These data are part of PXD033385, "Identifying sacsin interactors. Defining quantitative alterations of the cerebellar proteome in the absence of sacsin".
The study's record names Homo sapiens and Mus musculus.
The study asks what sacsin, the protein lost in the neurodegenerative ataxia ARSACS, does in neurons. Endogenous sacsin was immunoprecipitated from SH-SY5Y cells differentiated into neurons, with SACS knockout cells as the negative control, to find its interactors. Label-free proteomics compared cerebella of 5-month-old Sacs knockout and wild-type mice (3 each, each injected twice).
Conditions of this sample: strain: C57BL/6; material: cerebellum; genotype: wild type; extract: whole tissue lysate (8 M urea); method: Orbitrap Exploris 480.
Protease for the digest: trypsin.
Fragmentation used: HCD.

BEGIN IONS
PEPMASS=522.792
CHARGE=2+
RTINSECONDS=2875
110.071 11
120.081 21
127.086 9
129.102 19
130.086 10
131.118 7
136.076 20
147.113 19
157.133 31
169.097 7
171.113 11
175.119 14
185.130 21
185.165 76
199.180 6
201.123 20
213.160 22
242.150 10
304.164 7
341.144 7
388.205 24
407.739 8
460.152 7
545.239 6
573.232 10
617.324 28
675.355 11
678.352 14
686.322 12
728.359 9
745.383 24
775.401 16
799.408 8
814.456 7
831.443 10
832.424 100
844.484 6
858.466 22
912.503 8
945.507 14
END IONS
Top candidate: VLGPCSDILK (0.99)
Modifications: none
Calculated mass: 1043.5685 Da
Matched intensity: 47%
Cleavages seen: 5 of 9
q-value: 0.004
Residues the ladder does not order: C5-L9
Assignments:
m/z 147.11: y1
m/z 678.35: y6
m/z 775.40: y7
m/z 388.21: y7(2+)
m/z 832.42: y8
m/z 945.51: y9
m/z 213.16: b2
m/z 129.10: y1-H2O
m/z 130.09: y1-NH3
m/z 185.17: a2
m/z 171.11: int. LG